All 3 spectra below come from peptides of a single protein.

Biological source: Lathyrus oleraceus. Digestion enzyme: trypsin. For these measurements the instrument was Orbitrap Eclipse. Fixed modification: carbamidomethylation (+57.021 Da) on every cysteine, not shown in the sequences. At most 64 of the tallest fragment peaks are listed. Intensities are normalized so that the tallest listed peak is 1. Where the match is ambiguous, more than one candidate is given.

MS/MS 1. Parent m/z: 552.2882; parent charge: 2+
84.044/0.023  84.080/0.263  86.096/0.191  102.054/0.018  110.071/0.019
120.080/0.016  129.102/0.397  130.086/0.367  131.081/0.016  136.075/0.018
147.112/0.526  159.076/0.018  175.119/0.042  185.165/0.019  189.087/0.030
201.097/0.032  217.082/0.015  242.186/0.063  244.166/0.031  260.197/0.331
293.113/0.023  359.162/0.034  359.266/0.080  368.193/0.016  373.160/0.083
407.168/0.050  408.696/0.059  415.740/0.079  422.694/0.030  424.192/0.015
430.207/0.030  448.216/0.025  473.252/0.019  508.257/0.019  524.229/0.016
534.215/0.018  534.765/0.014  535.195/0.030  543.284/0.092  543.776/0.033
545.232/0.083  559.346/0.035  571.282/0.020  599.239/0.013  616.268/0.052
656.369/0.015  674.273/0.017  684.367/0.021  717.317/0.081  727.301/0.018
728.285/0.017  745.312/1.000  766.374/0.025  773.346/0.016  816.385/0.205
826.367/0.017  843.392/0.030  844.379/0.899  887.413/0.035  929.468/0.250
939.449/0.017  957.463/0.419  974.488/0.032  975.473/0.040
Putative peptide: ASDRDAEVLK
Match probability: 99%
Ions assigned: imm. E-H2O 84.04, imm. K-NH3 84.08, imm. L/I 86.10, imm. E 102.05, y1-H2O 129.10, y1-NH3 130.09, a2 131.08, y1 147.11, b2 159.08, y2-H2O 242.19, y2 260.20, y3 359.27, b7++ 373.16, y7++ 415.74, b8++ 422.69, b4 430.21, y8++ 473.25, y9-NH3++ 508.26, precursor-H2O++ 543.28, precursor-NH3++ 543.78, b5 545.23, y5 559.35, b6-NH3 599.24, b6 616.27, a7 717.32, b7-H2O 727.30, b7-NH3 728.29, b7 745.31, a8 816.39, b8-H2O 826.37, b8 844.38, a9 929.47, b9-H2O 939.45, b9 957.46

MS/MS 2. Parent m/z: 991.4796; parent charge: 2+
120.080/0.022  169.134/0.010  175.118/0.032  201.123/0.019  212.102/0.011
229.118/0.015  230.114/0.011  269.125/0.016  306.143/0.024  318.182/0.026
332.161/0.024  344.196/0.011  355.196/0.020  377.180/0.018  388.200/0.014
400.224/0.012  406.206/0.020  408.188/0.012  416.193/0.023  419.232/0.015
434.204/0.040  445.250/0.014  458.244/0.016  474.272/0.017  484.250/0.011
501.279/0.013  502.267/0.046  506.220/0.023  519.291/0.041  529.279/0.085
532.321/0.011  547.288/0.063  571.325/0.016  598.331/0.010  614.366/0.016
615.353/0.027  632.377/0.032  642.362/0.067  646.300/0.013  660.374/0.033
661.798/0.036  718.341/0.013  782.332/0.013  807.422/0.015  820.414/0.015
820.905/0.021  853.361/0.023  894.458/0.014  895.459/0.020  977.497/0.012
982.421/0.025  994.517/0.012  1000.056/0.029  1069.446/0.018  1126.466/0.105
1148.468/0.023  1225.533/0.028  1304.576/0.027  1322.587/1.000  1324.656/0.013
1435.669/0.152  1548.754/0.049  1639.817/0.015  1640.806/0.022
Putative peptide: GATGFLLPVGSEAFEESDR
Match probability: 99%
Ions assigned: imm. F 120.08, y1 175.12, b3-H2O 212.10, b3 230.11, b4-H2O 269.13, internal TGF 306.14, internal GFL 318.18, y3 377.18, a5 406.21, b5-H2O 416.19, internal TGFL 419.23, b5 434.20, y4 506.22, a6 519.29, b6-H2O 529.28, b6 547.29, a7 632.38, b7-H2O 642.36, b7 660.37, y12++ 661.80, y13++ 718.34, y6 782.33, y7 853.36, y8 982.42, y9 1069.45, y10 1126.47, y11 1225.53, y12-H2O 1304.58, y12 1322.59, y13 1435.67, y14 1548.75

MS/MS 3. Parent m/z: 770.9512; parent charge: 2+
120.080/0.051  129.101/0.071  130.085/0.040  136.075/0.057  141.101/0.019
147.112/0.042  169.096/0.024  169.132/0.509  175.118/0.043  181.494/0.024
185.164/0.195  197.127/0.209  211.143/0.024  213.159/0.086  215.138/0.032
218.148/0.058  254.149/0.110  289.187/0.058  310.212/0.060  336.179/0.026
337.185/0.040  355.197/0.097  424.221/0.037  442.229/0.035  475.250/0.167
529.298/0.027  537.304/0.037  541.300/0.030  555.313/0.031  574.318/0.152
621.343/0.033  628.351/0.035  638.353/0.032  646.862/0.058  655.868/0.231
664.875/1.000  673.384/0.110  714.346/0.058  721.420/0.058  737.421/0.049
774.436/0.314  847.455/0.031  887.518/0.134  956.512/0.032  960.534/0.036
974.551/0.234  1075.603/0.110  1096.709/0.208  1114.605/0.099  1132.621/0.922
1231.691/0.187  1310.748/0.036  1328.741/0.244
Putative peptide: VLPVGTSLTVVGEAAK
Match probability: 99%
Ions assigned: y1-H2O 129.10, y1-NH3 130.09, y1 147.11, internal PV-CO 169.13, a2 185.16, internal PV 197.13, internal LP 211.14, b2 213.16, internal LT 215.14, y2 218.15, internal PVG 254.15, y3 289.19, b3 310.21, internal PVGT 355.20, internal PVGTS 442.23, y5 475.25, y11-H2O++ 529.30, internal PVGTSL 555.31, y6 574.32, y14-H2O++ 655.87, y14++ 664.88, y7 673.38, y15++ 721.42, y8 774.44, y9 887.52, y10 974.55, y11 1075.60, y12-H2O 1114.61, y12 1132.62, y13 1231.69, y14 1328.74

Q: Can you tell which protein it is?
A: RING-type E3 ubiquitin transferase (KIW84_064611, A0A9D4WAR0, Pisum sativum).

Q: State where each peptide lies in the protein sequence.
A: ASDRDAEVLK (69-78), GATGFLLPVGSEAFEESDR (175-193), VLPVGTSLTVVGEAAK (217-232).

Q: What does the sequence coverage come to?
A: 12% (45 of 386 residues).